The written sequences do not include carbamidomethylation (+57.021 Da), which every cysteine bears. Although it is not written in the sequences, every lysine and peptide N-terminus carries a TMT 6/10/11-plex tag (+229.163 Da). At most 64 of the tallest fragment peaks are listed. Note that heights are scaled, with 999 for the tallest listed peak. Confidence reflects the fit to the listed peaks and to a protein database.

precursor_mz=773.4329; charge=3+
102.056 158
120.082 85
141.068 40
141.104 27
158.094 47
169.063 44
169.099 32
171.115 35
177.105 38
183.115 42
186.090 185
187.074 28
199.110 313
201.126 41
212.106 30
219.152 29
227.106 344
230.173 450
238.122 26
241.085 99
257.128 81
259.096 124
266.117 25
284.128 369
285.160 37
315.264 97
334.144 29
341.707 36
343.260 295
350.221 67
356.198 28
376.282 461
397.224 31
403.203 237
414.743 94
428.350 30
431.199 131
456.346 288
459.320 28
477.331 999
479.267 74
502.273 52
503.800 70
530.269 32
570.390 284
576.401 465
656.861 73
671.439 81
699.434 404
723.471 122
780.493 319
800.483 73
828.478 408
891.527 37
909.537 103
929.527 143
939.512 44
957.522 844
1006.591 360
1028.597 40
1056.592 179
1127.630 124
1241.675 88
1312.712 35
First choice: LLNEEEVANAPEGFVTK (99%)
Chemical formula: C98[13C]8H170N22[15N]2O33; Calculated monoisotopic mass: 2317.2571 Da; Matched intensity: 92%; Bond coverage: 16 of 16; Protein match: Pyruvate:ferredoxin oxidoreductase (Dhaf_0054, B8FY18); Residues: 710-726; Protein's organism: Desulfitobacterium hafniense; Cleavage: one end was not made by the enzyme
Fragment matches: 102.056 [imm E], 120.082 [imm F], 141.104 [int AP-CO], 158.094 [int AN-CO], 169.063 [int EG-H2O], 169.099 [int AP], 171.115 [int VA], 183.115 [int VT-H2O], 186.090 [int AN], 187.074 [int EG], 199.110 [int PE-CO], 201.126 [int VT], 227.106 [int PE], 230.173 [cleaved tag], 241.085 [int EE-H2O], 257.128 [int ANA], 259.096 [int EE], 266.117 [int PEG-H2O], 284.128 [int PEG], 285.160 [int VAN], 315.264 [a1], 334.144 [int EGF], 343.260 [b1], 356.198 [int VANA], 376.282 [y1], 428.350 [a2], 431.199 [int PEGF], 456.346 [b2], 459.320 [y2-H2O], 477.331 [y2], 503.800 [y7(2+)], 530.269 [int PEGFV], 570.390 [b3], 576.401 [y3], 671.439 [a4], 699.434 [b4], 723.471 [y4], 780.493 [y5], 800.483 [a5], 828.478 [b5], 891.527 [y6-H2O], 909.537 [y6], 929.527 [a6], 939.512 [b6-H2O], 957.522 [b6], 1006.591 [y7], 1028.597 [a7], 1056.592 [b7], 1127.630 [b8], 1241.675 [b9], 1312.712 [b10]

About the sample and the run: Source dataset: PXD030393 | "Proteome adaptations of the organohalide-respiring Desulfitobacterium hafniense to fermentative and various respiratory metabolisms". The biological material was derived from Desulfitobacterium hafniense DCB-2. Sample conditions: strain: DCB-2; material: cells; extract: OFF-Gel peptide fraction; fraction: 01. For digestion, trypsin was used. Instrument: Orbitrap Fusion Lumos (fragmentation by HCD).